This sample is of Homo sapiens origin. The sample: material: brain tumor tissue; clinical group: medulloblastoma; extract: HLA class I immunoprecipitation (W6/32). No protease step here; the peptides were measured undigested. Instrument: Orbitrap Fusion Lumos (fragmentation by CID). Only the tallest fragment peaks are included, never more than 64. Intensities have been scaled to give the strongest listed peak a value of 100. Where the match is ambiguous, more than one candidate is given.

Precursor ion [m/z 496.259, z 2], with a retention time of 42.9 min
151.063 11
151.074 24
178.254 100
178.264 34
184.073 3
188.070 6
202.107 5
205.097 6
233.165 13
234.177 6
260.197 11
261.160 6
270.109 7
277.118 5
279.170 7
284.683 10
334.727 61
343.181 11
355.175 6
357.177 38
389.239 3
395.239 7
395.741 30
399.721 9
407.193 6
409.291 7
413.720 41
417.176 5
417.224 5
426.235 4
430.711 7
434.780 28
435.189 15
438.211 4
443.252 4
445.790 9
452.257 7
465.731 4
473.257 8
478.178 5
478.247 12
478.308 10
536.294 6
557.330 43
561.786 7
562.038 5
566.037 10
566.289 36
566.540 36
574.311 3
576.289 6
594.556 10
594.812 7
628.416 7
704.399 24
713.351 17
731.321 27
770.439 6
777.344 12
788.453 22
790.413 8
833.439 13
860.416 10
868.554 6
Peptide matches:
#1 ASEFPAEKL (prob. 99%)
PTMs: none; Chemical formula: C45H70N10O15; Monoisotopic mass: 990.5022 Da; Intensity explained: 17%; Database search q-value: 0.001; Order taken from the database: A1-S2, P5-A6
Fragment matches:
557.33,y5
704.40,y6
435.19,b4
833.44,y7
260.20,y2
860.42,b8
270.11,b3-H2O
279.17,y5 2+
430.71,b8 2+
407.19,a4
417.18,b4-H2O
417.22,y7 2+
443.25,y4-NH3
389.24,y3